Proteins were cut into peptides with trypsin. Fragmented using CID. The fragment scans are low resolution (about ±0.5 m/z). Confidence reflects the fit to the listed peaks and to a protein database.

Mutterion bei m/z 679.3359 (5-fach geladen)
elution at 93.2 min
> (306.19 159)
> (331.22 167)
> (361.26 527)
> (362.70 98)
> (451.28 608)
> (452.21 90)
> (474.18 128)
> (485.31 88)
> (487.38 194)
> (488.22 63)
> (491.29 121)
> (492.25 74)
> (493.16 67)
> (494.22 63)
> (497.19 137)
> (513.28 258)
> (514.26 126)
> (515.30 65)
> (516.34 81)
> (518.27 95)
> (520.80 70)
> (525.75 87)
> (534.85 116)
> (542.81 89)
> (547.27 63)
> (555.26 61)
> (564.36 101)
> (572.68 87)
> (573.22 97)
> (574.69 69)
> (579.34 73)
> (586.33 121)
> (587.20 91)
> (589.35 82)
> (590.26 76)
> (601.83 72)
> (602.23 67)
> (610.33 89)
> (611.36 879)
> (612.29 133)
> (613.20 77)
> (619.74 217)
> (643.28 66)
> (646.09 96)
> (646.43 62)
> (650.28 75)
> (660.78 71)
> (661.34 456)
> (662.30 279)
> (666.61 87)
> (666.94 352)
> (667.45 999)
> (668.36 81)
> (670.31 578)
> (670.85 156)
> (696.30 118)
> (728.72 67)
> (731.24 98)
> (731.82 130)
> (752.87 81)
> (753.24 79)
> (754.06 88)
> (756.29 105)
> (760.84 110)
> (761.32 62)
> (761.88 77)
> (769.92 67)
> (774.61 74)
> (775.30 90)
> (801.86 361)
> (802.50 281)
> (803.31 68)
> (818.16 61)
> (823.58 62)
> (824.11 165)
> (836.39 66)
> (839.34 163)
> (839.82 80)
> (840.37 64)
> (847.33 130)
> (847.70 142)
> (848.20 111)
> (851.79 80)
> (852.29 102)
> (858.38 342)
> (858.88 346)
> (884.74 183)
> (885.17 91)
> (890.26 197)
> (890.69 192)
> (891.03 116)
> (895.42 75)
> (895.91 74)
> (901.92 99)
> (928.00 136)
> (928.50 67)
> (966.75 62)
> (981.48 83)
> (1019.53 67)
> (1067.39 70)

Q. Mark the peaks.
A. [(451.28, "y1"), (452.21, "y1 M+1"), (542.81, "b8(2+)"), (564.36, "b3"), (611.36, "y2"), (612.29, "y2 M+1"), (801.86, "b13(2+)"), (858.88, "b14(2+)"), (895.91, "y12(2+)"), (901.92, "b15(2+)")]

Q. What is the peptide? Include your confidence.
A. (tmtpro)-TSAAQAIHPGC(cam)GFLSENM(ox)EFAELC(cam)K(tmtpro)
Confidence in the match: 0.99

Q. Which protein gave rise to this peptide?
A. Methylcrotonoyl-CoA carboxylase subunit alpha, mitochondrial (MCCC1, Q96RQ3), residues 119 to 143.

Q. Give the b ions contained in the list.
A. b3, b8, b13, b14 and b15.